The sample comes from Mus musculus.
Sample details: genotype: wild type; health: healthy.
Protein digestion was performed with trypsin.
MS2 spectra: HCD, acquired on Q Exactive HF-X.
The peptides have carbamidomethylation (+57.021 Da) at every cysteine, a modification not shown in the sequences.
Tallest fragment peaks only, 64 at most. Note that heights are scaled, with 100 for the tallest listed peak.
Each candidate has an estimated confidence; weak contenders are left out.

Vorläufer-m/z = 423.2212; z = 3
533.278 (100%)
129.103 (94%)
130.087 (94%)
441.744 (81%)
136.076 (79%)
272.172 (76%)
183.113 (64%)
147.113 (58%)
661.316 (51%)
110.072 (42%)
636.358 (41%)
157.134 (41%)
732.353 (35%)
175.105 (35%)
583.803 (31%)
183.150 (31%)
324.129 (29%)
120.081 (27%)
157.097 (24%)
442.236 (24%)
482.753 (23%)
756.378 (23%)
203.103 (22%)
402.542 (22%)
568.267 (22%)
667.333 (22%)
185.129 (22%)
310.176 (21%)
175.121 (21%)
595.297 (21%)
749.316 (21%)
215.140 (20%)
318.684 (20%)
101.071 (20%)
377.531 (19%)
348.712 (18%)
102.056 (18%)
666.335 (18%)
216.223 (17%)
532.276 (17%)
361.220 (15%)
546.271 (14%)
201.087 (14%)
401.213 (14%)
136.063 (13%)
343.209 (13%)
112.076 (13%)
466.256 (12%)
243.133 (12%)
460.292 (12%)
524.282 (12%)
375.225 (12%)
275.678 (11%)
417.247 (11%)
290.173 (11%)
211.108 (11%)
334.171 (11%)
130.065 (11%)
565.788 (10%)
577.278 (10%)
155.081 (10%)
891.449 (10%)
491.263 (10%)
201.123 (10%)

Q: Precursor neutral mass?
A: A neutral mass of 1266.642 Da follows from (m/z − 1.00728) × 3.

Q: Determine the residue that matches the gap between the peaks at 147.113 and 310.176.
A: With a residue mass of 163.063, tyrosine (Y) matches the gap of 163.063.

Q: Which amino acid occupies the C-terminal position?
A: K (lysine).

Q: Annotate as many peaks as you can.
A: 129.103 y_1-H2O+, 130.087 y_1-NH3+, 136.076 imm(Y), 147.113 y_1+, 175.105 a_2+, 203.103 b_2+, 310.176 y_2+, 482.753 y_8++, 533.278 y_9++, 583.803 y_10++

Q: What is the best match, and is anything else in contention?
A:
1. TTTGRPTGWYK 99%